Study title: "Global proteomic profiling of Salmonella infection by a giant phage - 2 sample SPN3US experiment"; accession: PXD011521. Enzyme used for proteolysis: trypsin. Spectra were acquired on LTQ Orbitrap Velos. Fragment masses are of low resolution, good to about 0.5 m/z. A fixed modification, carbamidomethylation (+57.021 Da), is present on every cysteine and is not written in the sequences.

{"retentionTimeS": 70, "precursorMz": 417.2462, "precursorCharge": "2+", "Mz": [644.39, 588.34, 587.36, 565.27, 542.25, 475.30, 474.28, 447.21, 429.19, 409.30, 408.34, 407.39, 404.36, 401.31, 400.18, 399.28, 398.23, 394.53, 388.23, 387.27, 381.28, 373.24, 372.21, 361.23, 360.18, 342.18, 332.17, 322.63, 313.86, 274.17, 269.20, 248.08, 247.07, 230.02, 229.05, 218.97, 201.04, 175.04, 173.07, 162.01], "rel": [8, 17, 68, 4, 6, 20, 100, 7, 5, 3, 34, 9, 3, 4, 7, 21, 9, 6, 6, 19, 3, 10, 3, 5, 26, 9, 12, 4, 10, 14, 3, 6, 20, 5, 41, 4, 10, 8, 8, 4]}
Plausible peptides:
* (+42.01)-FGLSLVR [high]
PTMs: acetylation on the N-terminus
Chemical formula: C39H64N10O10
Calculated monoisotopic mass: 832.4807 Da
Precursor mass error: -3.4 ppm
Bond coverage: 6 of 6
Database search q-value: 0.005
Order taken from the database: none
Marked peaks: y4 474.28, y5 587.36, b2-H2O 229.05, parent-H2O²⁺ 408.34, b3 360.18, y4 M+1 475.30, b2 247.07, y3 387.27, y5 M+1 588.34, y2 274.17, a3 332.17, y6-H2O²⁺ 313.86, b3-H2O 342.18, y1 175.04, y6 644.39, b4 447.21, b5-H2O 542.25, y3 M+1 388.23, b4-H2O 429.19, b3 M+1 361.23, a1 162.01